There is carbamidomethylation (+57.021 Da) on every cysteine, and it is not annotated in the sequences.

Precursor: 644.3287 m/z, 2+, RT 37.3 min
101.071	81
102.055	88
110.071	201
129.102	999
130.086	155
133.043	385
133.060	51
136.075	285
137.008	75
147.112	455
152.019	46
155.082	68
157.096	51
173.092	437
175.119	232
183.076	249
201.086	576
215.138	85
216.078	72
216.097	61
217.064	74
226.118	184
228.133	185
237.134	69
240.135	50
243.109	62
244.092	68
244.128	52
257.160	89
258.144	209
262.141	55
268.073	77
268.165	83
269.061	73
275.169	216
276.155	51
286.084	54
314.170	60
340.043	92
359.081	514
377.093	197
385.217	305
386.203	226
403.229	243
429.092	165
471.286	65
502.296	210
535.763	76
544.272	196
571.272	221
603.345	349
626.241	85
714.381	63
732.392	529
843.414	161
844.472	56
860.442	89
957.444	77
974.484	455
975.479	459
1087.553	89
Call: EAINQETVQQK
Certainty: very high, 99%
Runners-up: none close
Formula: C53H90N16O21 | Error: -2.9 ppm | Backbone bonds with an ion: 9 of 10 | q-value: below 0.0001 | Residues whose order the peaks leave open: E1-A2
Fragment ions:
101.071,immonium Q
102.055,a1
129.102,y1-H2O
130.086,y1-NH3
147.112,y1
173.092,a2
183.076,b2-H2O
201.086,b2
228.133,IN internal
243.109,NQ internal
257.160,y2-H2O
258.144,y2-NH3
275.169,y2
314.170,b3
385.217,y3-H2O
386.203,y3-NH3
403.229,y3
502.296,y4
603.345,y5
714.381,y6-H2O
732.392,y6
843.414,y7-NH3
860.442,y7
974.484,y8

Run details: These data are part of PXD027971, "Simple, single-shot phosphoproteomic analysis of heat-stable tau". The study's record names Macaca mulatta and Rattus norvegicus. Recorded for this sample: material: dorsolateral prefrontal cortex; time: 15.5 years of age; age group: young; extract: heat-stable fraction, total lysate (unenriched). Protease: trypsin. What were the spectra measured on? Q Exactive.